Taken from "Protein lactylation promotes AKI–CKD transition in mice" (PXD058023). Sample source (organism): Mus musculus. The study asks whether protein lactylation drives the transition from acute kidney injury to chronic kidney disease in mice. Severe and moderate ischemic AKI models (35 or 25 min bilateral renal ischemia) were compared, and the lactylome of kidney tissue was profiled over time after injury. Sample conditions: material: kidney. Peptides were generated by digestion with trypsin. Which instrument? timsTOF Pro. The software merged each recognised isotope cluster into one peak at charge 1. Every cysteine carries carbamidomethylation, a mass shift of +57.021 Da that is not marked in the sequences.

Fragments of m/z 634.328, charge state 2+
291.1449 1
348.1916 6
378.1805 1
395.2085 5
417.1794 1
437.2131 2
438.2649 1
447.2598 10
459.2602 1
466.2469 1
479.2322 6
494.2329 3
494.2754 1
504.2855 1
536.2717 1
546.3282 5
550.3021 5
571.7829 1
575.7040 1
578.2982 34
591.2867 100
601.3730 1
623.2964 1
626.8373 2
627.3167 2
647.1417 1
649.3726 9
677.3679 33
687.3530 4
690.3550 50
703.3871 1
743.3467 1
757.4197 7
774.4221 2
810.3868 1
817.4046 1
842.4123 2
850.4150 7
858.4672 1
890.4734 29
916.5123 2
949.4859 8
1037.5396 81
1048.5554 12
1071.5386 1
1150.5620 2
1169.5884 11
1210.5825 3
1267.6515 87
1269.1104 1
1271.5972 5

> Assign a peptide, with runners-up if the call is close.
  VMFK(+72.02)VPGFDR | 90%

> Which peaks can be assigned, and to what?
437.21 y3; 494.23 y4; 591.29 y5; 690.36 y6; 890.47 y7; 1037.54 y8; 378.18 b3; 578.30 b4; 677.37 b5; 774.42 b6; 1150.56 y9-H2O; 550.30 a4; 649.37 a5; 1267.65 precursor; 348.19 int FK(+72.02); 447.26 int FK(+72.02)V; 479.23 int MFK(+72.02)